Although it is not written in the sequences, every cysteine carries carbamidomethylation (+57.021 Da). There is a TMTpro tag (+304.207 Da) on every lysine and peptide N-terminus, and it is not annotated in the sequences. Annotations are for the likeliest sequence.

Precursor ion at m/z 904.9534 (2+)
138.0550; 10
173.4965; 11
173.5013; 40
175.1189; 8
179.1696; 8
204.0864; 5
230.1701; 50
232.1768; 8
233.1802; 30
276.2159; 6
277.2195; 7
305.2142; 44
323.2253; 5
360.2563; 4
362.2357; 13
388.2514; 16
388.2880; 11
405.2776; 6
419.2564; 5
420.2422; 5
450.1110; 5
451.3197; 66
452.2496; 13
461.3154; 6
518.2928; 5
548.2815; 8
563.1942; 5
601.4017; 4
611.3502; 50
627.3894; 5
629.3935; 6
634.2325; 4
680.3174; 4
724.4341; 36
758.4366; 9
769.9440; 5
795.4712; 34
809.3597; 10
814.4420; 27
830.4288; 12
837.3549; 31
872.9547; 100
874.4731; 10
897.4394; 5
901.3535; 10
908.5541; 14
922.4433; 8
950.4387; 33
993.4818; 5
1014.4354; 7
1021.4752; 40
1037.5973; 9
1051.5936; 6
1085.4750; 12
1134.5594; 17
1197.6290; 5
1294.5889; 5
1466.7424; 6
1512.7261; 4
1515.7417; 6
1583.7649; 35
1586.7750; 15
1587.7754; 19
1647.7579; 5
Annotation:
ion	m/z
whole tag	305.21
int CCE	450.11
y1	451.32
b1	452.25
b2-CH4SO	548.28
int CCEL	563.19
y2	611.35
y3	724.43
y4	795.47
b4-CH4SO	837.35
prec-CH4SO 2+	872.95
b4	901.35
y5	908.55
b5-CH4SO	950.44
b5	1014.44
b6-CH4SO	1021.48
y6	1037.60
b6	1085.48
b7-CH4SO	1134.56
y7	1197.63
b8-CH4SO	1294.59
Proposed sequence: M[+15.9949]CCELALCK, 0.99
Elemental formula: C62[13C]14H131N15[15N]4O22S4 | Theoretical neutral mass: 1807.8950 Da | Precursor mass error: -1.5 ppm | Cleavages seen: 8 of 8 | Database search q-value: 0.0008 | Taxon: Rattus norvegicus | Precursor neutral mass: 1807.892 Da | Residues whose order the peaks leave open: none

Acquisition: The sample was prepared from Rattus norvegicus. Experimental condition: material: whole brain. Proteins were proteolysed with trypsin. Tandem mass spectra were obtained on Orbitrap Fusion by means of HCD fragmentation.